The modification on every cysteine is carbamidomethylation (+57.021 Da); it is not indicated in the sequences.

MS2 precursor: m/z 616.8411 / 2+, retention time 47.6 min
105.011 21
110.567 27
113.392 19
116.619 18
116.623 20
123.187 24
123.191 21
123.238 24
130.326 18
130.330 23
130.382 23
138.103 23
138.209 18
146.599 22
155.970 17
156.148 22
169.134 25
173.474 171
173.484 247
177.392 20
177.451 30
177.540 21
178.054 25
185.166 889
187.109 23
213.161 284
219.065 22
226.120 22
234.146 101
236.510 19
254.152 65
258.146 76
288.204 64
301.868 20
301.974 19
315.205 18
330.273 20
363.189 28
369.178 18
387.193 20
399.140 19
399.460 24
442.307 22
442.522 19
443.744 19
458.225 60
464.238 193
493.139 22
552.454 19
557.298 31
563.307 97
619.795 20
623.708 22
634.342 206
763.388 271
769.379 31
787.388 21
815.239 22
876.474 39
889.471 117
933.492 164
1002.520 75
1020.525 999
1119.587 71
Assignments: 234.146 y2 +SK; 363.189 y3 +E; 464.238 y4 +T; 563.307 y5 +V; 634.342 y6 +A; 763.388 y7 +E; 876.474 y8 +L; 933.492 y9 +G; 1020.525 y10 +S; 1119.587 y11 +V; 213.161 b2 +LV; 1002.520 y10-H2O; 185.166 a2; 187.109 int. VS; 258.146 int. SGL
Proposed peptide: LVSGLEAVTESK
Probability: 99%
Close rivals: none close
Elemental formula: C53H93N13O20 | Monoisotopic mass: 1231.6660 Da | Explained intensity: 68% | Bonds covered: 10 of 11 | Measured neutral mass: 1231.668 Da | Order not fixed by the main ion series: S11-K12

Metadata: The biological source of the sample is Nitratidesulfovibrio vulgaris str. Hildenborough. Sample conditions: strain: Hildenborough DSM 644; material: whole cell pellet; treatment: no sulfamethoxazole; dose: 0 µM; medium: hydrogen, acetate, sulfate; time: day 31, late stationary phase; extract: tryptic digest of crude extract. Protease for the digest: trypsin. Instrument and fragmentation method: Orbitrap Fusion, HCD.